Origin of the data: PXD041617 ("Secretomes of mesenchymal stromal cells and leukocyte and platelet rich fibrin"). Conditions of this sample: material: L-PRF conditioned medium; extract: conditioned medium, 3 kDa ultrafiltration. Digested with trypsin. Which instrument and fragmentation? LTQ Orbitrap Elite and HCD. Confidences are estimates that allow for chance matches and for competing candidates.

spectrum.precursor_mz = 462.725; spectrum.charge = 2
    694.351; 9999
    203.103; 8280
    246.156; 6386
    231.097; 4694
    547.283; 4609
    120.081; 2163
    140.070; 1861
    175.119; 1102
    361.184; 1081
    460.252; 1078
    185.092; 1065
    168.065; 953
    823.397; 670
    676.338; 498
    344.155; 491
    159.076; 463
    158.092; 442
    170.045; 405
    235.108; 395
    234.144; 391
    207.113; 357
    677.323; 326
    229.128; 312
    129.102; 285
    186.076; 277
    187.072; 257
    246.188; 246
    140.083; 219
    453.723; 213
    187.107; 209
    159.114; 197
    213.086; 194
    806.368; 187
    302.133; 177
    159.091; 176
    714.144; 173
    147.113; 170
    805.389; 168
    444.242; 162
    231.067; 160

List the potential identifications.
TEFSVDAR
Confidence: 99%
Not ruled out: none in contention

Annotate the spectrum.
175.119 = y1, 246.156 = y2, 361.184 = y3, 460.252 = y4, 547.283 = y5, 694.351 = y6, 823.397 = y7, 231.097 = b2, 158.092 = y1-NH3, 229.128 = y2-NH3, 344.155 = y3-NH3, 676.338 = y6-H2O, 677.323 = y6-NH3, 805.389 = y7-H2O, 806.368 = y7-NH3, 213.086 = b2-H2O, 203.103 = a2, 453.723 = parent-H2O++, 159.076 = internal-DA-CO, 159.114 = internal-SV-CO, 187.072 = internal-DA, 187.107 = internal-SV, 207.113 = internal-FS-CO, 235.108 = internal-FS, 302.133 = internal-SVD, 120.081 = Imm-F